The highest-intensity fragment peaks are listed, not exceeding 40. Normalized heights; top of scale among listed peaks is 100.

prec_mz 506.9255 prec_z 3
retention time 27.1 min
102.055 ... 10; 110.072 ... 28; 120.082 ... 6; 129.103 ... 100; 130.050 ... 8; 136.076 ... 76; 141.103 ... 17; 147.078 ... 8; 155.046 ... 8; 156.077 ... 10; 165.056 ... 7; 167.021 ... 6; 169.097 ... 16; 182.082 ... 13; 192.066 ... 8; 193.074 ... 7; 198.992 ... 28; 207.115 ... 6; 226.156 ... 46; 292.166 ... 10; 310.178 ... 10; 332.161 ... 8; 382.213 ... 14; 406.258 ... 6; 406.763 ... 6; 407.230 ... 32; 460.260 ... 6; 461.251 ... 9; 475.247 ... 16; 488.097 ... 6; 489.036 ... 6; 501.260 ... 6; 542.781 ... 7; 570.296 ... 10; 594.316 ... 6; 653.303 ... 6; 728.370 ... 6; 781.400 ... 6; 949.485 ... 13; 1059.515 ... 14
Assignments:
m/z 182.082: y1
m/z 310.178: y2
m/z 407.230: y3
m/z 570.296: y4
m/z 728.370: y6
m/z 1059.515: y9
m/z 594.316: y10++
m/z 169.097: b2
m/z 332.161: b3
m/z 460.260: b4
m/z 949.485: b9
m/z 475.247: b9++
m/z 292.166: y2-H2O
m/z 147.078: y2-NH3++
m/z 141.103: a2
m/z 501.260: prec-NH3+++
m/z 226.156: KP internal
m/z 136.076: Y immonium
Likeliest peptide: PAYKPAYSAYPKY
How sure: 99%
Modified residues: none
Formula: C75H103N15O19
Calculated monoisotopic mass: 1517.7555 Da
Error: -0.5 ppm
Intensity explained: 51%
Taxon: Diaphorina citri
Observed mass: 1517.755 Da

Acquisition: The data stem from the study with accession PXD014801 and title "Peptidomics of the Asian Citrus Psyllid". The sample was obtained from Diaphorina citri. Peptides extracted with phenol, chloroform/methanol or TCA/acetone methods, separated by centrifugal ultrafiltration, desalted, and analysed by high-resolution LC-MS/MS on an Orbitrap Fusion Lumos. Protease digestion: not performed. Spectrometer: Orbitrap Fusion Lumos.